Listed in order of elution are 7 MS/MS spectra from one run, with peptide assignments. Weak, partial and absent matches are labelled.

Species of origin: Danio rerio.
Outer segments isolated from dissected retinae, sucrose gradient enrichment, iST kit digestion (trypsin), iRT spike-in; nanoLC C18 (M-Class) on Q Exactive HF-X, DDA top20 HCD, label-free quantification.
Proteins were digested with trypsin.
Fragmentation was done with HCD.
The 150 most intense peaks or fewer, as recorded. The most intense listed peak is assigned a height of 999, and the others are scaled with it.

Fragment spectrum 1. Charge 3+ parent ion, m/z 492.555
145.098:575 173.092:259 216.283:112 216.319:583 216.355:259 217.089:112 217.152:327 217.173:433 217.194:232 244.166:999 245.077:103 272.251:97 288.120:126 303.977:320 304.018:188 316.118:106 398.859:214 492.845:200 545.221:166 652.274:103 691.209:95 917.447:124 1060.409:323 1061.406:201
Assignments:
ion	m/z
y2 +PK	244.166
y12^2	652.274
b2 +TA	173.092
b3 +D	288.120
a2	145.098
Candidate: TADEAAEGEKDDPK
Posterior probability: 0.60
Alternative assignments: none found

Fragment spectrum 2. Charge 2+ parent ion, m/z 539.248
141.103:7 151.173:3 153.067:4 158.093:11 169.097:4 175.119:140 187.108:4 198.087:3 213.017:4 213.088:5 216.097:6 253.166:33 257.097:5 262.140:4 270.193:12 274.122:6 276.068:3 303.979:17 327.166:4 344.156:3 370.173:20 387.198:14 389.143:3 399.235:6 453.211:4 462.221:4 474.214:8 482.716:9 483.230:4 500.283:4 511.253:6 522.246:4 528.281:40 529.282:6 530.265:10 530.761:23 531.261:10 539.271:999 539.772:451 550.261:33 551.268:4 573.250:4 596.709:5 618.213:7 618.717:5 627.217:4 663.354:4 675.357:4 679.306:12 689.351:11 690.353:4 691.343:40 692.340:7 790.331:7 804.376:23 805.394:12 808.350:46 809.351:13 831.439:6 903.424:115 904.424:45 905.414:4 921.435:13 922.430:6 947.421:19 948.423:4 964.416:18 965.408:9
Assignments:
ion	m/z
y2 +DK	262.140
y4 +EA	462.221
y6 +VQ	689.351
y7 +D	804.376
y8 +C[Carbamidomethyl]	964.416
y8^2	482.716
b2 +IC[Carbamidomethyl]	274.122
b3 +D	389.143
y5-17	573.250
y6 M+1	690.353
Candidate: IC[Carbamidomethyl]DVQEADK
Posterior probability: 0.90
Alternative assignments: none found
Backbone bonds with an ion: 5 of 8
Order not shown by the fragments: V4-Q5, E6-A7, D8-K9

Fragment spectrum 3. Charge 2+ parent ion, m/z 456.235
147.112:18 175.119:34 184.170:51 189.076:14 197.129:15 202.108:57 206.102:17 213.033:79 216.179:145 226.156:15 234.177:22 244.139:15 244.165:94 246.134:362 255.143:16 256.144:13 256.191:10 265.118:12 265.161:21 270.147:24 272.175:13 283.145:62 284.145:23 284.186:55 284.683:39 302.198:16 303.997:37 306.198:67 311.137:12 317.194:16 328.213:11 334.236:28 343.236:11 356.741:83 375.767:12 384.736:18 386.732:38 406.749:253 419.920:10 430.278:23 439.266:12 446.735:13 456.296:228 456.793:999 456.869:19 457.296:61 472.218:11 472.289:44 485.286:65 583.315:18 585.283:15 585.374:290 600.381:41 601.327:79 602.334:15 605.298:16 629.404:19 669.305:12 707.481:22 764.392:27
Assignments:
ion	m/z
y1 +R	175.119
y2 +P	272.175
y4 +TV	472.289
y5 +E	601.327
y6 +Y	764.392
b2 +FY	311.137
y2-17	255.143
y5-18	583.315
a2	283.145
a2 M+1	284.145
y5 M+1	602.334
Candidate: FYETVPR
Posterior probability: 0.90
Alternative assignments: none found
Backbone bonds with an ion: 5 of 6
Order not shown by the fragments: T4-V5

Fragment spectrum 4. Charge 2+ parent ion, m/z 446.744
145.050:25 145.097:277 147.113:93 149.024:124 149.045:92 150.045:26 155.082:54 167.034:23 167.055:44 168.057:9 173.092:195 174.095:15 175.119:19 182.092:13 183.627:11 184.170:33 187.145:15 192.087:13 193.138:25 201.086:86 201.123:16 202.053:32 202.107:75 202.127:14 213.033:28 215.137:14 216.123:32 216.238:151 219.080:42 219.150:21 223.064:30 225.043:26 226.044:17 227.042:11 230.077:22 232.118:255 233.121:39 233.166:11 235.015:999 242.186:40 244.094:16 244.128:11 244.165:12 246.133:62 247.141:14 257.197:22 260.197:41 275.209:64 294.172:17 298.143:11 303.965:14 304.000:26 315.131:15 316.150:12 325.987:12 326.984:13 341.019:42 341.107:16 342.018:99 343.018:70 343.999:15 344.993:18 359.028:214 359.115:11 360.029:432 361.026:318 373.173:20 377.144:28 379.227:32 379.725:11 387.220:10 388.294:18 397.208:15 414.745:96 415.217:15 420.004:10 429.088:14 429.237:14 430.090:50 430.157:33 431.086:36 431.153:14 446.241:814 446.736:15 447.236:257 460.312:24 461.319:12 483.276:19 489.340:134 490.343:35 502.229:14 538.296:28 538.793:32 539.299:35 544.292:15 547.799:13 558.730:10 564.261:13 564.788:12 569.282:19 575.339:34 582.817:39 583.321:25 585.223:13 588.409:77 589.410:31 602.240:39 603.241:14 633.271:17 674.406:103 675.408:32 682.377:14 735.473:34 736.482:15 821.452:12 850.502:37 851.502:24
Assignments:
ion	m/z
y1 +K	147.113
y2 +I	260.197
y4 +SL	460.312
y5 +D	575.339
y6 +V	674.406
y7 +M[Oxidation]	821.452
b2 +AM[Oxidation]	219.080
y2-18	242.186
b2-64	155.082
b7-64	682.377
prec-64^2	414.745
y4 M+1	461.319
y6 M+1	675.408
Candidate: AM[Oxidation]VDSLIK
Posterior probability: 0.90
Alternative assignments: none found
Backbone bonds with an ion: 6 of 7
Order not shown by the fragments: S5-L6
Probably mixed in: TAAENDFVTLKK (3+), giving b2 173.092, b3 244.128, y2 275.209, b4 373.173, y3 388.294, y4 489.340, y5 588.409, b6 602.240, y6 735.473, y7 850.502

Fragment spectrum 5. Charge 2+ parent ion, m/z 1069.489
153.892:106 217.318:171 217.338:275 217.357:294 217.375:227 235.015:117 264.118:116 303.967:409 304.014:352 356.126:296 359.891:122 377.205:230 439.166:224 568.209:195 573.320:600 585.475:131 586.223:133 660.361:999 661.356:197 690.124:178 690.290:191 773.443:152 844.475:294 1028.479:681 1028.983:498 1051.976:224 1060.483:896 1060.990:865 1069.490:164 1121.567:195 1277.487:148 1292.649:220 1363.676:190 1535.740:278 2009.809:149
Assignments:
ion	m/z
y3 +TEK	377.205
y5 +PV	573.320
y6 +S	660.361
y7 +I	773.443
y8 +A	844.475
y10 +NY	1121.567
y12 +GN	1292.649
y13 +A	1363.676
y15 +GD	1535.740
b3-17	356.126
b5-17	586.223
b12-17	1277.487
prec-18^2	1060.483
prec^2	1069.490
prec-18^2 M+1	1060.990
Candidate: QPM[Oxidation]TEGDAGNNYAISPVTEK
Posterior probability: 0.90
Alternative assignments: none found
Backbone bonds with an ion: 9 of 19
Order not shown by the fragments: Q1-E5, G6-D7, G9-N10, N11-Y12, P16-V17, T18-K20

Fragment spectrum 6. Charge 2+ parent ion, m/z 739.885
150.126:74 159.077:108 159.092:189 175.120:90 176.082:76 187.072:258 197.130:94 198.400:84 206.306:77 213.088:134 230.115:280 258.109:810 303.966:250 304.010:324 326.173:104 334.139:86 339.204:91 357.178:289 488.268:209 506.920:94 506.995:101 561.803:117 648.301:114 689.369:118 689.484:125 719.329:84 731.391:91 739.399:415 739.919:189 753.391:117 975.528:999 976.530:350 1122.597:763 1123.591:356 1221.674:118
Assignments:
ion	m/z
y1 +R	175.120
y8	975.528
y8^2	488.268
y9 +F	1122.597
y9^2	561.803
y10 +V	1221.674
b2 +DA	187.072
b3 +A	258.109
b4 +V	357.178
a2	159.077
a3	230.115
int PIQ	339.204
y8 M+1	976.530
y9 M+1	1123.591
Candidate: DAAVFPIQVEFSR
Posterior probability: 0.90
Alternative assignments: none found
Backbone bonds with an ion: 5 of 12
Order not shown by the fragments: D1-A2, P6-S12

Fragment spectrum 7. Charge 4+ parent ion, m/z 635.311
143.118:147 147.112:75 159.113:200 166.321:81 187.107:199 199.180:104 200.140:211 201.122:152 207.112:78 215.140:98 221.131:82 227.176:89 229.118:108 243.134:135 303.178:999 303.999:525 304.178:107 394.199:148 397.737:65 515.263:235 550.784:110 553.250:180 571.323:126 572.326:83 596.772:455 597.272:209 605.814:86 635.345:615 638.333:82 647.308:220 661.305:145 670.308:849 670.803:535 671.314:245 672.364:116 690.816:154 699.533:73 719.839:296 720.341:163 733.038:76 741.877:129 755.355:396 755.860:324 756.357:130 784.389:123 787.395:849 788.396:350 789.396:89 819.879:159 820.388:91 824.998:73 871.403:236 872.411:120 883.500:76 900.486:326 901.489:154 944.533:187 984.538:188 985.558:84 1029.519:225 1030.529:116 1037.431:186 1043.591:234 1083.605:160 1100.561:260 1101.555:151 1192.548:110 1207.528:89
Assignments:
ion	m/z
y2 +QR	303.178
y5 +QTD	647.308
y7 +SH	871.403
y9^2 +SF	553.250
y10 +S	1192.548
y10^2	596.772
y11^2 +F	670.308
y12^2 +V	719.839
y13^2 +A	755.355
y14^2 +E	819.879
b5	571.323
b6 +T	672.364
b7 +D	787.395
b7^2	394.199
b8 +L	900.486
b9 +E	1029.519
b9^2	515.263
b10 +A	1100.561
b10^2	550.784
y11-18^2	661.305
int SV-28	159.113
int SV	187.107
int VT	201.122
int LE-28	215.140
int DL	229.118
int LE	243.134
b5 M+1	572.326
y10^2 M+1	597.272
y11^2 M+1	670.803
y12^2 M+1	720.341
y13^2 M+1	755.860
y13^2 M+2	756.357
b7 M+1	788.396
b7 M+2	789.396
y14^2 M+1	820.388
y7 M+1	872.411
b8 M+1	901.489
b9 M+1	1030.529
b10 M+1	1101.555
Candidate: IRDSVTDLEAVFSSFSHQTDQR
Posterior probability: 0.99
Alternative assignments: none found
Backbone bonds with an ion: 12 of 21
Order not shown by the fragments: I1-V5, S14-F15, S16-H17, Q18-D20, Q21-R22